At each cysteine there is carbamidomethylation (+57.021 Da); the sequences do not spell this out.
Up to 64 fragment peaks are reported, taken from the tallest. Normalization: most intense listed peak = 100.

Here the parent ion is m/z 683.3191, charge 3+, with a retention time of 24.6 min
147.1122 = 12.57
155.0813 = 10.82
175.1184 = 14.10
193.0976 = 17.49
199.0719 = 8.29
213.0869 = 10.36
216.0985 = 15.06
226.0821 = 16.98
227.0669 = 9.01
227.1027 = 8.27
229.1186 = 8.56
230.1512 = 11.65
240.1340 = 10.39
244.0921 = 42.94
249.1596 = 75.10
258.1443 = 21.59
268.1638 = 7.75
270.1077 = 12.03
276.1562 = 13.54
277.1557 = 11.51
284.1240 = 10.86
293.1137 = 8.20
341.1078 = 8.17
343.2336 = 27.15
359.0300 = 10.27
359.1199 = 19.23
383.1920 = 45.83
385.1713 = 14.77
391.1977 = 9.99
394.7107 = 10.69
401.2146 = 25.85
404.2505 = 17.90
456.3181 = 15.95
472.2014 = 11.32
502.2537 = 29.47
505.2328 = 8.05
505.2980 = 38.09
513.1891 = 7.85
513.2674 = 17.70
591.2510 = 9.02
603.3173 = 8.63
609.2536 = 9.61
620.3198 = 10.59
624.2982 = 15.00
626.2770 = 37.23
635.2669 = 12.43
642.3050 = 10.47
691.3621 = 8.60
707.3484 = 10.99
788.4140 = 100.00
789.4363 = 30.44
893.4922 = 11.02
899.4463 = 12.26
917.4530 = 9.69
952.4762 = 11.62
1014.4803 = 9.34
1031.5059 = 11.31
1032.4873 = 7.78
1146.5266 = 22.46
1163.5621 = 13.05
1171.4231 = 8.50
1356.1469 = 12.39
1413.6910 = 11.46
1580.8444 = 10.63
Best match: YLNEDPGLDNEPADTKEK
ID confidence: confident
Modifications: none | Formula: C87H134N22O35 | Precursor mass error: -1.3 ppm | Explained intensity: 57% | Bonds covered: 13 of 17 | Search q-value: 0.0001 | Protein match: peptidylprolyl isomerase (MMYC01_201904, A0A175WBJ4)
Peak annotations:
y7+	788.4140
a2+	249.1596
int DPGL	383.1920
y4+	505.2980
int PGLDNE	626.2770
y10+	1146.5266
y2-H2O+	258.1443
int NED	359.1199
y3+	404.2505
int PADTK	513.2674
int PADT	385.1713
y2+	276.1562
y1+	147.1122
b5+	635.2669
y8-H2O+	899.4463
int DPG	270.1077
b2+	277.1557
y13+	1413.6910
int LNED	472.2014
y9+	1031.5059
y13++	707.3484
int PAD	284.1240
y7++	394.7107
y5+	620.3198
int PADTKE	642.3050
b3+	391.1977
y8+	917.4530
y9-NH3+	1014.4803
y6+	691.3621
int NED-H2O	341.1078
int PGL	268.1638

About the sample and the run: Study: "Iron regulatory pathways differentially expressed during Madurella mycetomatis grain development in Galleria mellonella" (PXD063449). Sample organism: Madurella mycetomatis. Mycelia grown 7 days in iron-deplete medium, ground in liquid nitrogen, SDS lysis, FASP tryptic digest; 250 ng peptides on Dionex RSLCnano with Q Exactive, 2 h 13 min gradient, Top15 DDA; Proteome Discoverer search. Sample conditions: strain: MM55; material: mycelia; treatment: iron limitation; time: 7 days; medium: iron-deplete yeast nitrogen base with glucose and glutamine, pH 6.5; extract: SDS lysate, FASP tryptic digest. Digest: trypsin. Instrument: Q Exactive (fragmentation by HCD).